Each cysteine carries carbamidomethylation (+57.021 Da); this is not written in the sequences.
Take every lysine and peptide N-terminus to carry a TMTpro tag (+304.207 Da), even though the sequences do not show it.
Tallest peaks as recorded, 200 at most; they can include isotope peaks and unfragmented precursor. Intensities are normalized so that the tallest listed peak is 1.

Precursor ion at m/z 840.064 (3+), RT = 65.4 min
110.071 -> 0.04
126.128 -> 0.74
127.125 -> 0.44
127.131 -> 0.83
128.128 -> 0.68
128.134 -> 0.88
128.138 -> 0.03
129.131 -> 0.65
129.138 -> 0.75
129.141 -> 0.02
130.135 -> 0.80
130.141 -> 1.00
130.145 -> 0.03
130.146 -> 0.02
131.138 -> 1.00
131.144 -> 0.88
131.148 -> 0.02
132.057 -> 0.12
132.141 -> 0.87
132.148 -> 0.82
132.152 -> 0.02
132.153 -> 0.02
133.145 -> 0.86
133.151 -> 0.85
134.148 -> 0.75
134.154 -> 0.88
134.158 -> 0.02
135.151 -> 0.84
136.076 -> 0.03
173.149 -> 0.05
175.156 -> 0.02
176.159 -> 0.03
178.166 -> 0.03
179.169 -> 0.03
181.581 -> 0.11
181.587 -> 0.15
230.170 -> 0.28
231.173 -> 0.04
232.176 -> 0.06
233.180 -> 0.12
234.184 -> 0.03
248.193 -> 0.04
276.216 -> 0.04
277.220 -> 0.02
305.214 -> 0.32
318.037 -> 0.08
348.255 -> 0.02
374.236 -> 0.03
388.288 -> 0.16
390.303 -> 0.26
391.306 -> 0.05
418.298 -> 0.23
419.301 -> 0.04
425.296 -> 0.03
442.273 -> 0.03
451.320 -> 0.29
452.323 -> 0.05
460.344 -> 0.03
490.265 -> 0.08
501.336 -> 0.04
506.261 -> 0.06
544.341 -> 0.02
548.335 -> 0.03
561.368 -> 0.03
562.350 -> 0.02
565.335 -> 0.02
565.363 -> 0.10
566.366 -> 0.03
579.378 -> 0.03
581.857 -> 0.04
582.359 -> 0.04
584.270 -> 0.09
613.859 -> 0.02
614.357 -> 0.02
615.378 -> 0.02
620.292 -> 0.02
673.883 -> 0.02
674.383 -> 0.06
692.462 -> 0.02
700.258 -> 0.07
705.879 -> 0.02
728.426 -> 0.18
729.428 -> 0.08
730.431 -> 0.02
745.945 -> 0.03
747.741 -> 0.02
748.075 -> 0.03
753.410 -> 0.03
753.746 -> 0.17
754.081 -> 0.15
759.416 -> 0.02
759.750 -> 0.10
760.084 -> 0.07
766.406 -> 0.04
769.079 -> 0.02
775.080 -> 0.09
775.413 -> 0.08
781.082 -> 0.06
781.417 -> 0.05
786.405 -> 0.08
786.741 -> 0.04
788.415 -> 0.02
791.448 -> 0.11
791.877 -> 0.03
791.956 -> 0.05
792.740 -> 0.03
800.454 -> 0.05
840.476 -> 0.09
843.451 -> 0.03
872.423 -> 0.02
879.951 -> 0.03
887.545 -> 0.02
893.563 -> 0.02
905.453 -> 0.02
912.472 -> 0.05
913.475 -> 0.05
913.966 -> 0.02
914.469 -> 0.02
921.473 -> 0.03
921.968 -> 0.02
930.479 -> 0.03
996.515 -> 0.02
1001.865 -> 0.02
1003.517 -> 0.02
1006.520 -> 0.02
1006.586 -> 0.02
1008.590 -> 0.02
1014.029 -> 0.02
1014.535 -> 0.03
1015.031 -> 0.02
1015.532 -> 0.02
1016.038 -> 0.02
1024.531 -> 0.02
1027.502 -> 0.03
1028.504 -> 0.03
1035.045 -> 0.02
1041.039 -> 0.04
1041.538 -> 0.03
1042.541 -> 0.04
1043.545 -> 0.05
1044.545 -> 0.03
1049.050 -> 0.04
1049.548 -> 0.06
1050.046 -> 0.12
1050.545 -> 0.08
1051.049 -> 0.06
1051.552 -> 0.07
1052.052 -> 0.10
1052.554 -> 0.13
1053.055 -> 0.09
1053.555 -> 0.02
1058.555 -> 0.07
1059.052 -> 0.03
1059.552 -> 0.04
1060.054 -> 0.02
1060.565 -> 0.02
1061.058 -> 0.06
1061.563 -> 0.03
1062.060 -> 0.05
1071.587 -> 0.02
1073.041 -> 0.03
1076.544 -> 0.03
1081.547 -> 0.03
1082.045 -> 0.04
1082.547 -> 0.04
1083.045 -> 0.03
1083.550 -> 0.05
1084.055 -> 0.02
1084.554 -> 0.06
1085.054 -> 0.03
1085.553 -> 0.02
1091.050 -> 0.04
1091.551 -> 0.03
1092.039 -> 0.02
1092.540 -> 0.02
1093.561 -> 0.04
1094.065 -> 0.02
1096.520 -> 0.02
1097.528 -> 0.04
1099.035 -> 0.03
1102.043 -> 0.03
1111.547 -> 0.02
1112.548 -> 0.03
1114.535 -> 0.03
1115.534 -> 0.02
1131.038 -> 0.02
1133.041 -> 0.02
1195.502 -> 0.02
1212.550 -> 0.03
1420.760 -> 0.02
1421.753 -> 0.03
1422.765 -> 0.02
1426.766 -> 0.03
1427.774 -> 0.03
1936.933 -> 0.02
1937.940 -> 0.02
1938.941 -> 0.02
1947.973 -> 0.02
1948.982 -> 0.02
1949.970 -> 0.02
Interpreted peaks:
reporter ion: 126.128
reporter ion: 127.125
reporter ion: 127.131
reporter ion: 128.128
reporter ion: 128.134
reporter ion: 128.138
reporter ion: 129.131
reporter ion: 129.138
reporter ion: 129.141
reporter ion: 130.135
reporter ion: 130.141
reporter ion: 130.145
reporter ion: 130.146
reporter ion: 131.138
reporter ion: 131.144
reporter ion: 131.148
reporter ion: 132.141
reporter ion: 132.148
reporter ion: 132.152
reporter ion: 132.153
reporter ion: 133.145
reporter ion: 133.151
reporter ion: 134.148
reporter ion: 134.154
reporter ion: 134.158
reporter ion: 135.151
Y immonium: 136.076
whole tag: 305.214
a1: 390.303
a1 iso1: 391.306
b1: 418.298
b1 iso1: 419.301
y1: 451.320
y1 iso1: 452.323
b2-64: 501.336
y2-17: 548.335
b2: 565.335
y2: 565.363
y2 iso1: 566.366
b5^2+: 613.859
b5^2+ iso1: 614.357
b3-64: 615.378
b7-98^2+: 705.879
y3: 728.426
y3 iso1: 729.428
y3 iso2: 730.431
y4: 843.451
y5-98: 912.472
y5-98 iso1: 913.475
y6-98: 1027.502
y6-98 iso1: 1028.504
Ranked matches:
1. IM(ox)NKDS(ph)DS(ph)DYNK | 99%
Elemental formula: C82[13C]21H169N19[15N]6O40P2S
Explained intensity: 72%
Bonds covered: 7 of 11
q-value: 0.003
Protein: Uncharacterized protein (PF3D7_0604300, C6KSP1)
Protein positions: 333-344
Organism: Plasmodium falciparum

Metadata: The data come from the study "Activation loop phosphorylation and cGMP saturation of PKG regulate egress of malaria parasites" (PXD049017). The sample under study is from Plasmodium falciparum 3D7. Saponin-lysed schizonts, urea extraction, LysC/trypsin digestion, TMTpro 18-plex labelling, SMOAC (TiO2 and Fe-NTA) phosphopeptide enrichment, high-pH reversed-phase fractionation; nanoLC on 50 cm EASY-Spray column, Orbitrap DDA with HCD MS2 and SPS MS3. Recorded for this sample: strain: 3D7; material: schizonts; treatment: compound 2 for 2 h then washout for 15 min; extract: phosphopeptides (SMOAC TiO2 and Fe-NTA), high pH reversed-phase fraction; tmt mix: PKG-GFP control, pkg T695A and pkg T695E lines (rapamycin treated), 3 biological x 2 technical replicates; fraction: 4. The digest was prepared with trypsin. Fragmentation by HCD; spectra measured on Orbitrap Eclipse.